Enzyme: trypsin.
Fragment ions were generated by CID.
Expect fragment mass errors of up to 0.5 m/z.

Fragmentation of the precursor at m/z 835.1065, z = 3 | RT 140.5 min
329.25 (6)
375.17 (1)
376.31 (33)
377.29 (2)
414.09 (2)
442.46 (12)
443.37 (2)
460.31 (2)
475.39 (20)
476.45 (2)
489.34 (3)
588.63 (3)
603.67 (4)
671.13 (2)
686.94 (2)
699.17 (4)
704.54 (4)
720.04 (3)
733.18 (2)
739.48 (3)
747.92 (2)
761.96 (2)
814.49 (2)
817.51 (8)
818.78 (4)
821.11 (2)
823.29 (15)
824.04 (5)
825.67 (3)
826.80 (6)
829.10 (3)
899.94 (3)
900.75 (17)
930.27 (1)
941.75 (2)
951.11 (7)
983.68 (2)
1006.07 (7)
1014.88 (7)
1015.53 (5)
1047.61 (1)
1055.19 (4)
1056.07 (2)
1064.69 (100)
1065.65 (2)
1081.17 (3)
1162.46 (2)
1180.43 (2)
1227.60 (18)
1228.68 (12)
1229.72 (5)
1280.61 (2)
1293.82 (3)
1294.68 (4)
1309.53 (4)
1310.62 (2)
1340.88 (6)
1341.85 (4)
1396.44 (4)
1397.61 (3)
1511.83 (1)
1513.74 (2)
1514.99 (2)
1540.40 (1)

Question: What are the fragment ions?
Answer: y1 at 376.31, y2 at 475.39, y4 at 704.54, y17 2+ at 1081.17, b9 at 1309.53, b10 2+ at 699.17, b15 2+ at 951.11, b17 2+ at 1064.69, y5-H2O at 817.51, y11-H2O 2+ at 720.04, b16-H2O 2+ at 1006.07, b14 2+ or b6 at 900.75, y1 isotope at 377.29, y2 isotope at 476.45, b9 isotope at 1310.62

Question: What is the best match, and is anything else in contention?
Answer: {"[TMT6plex]-LLSEEVFDFSSGQMTQVK[TMT6plex]": "high"}

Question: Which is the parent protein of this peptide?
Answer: Exportin-1 (xpo1a, A0A671TG90), residues 188 to 205; it is shared, with other genes numbering 1.

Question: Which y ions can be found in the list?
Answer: y1, y2, y4 and y17.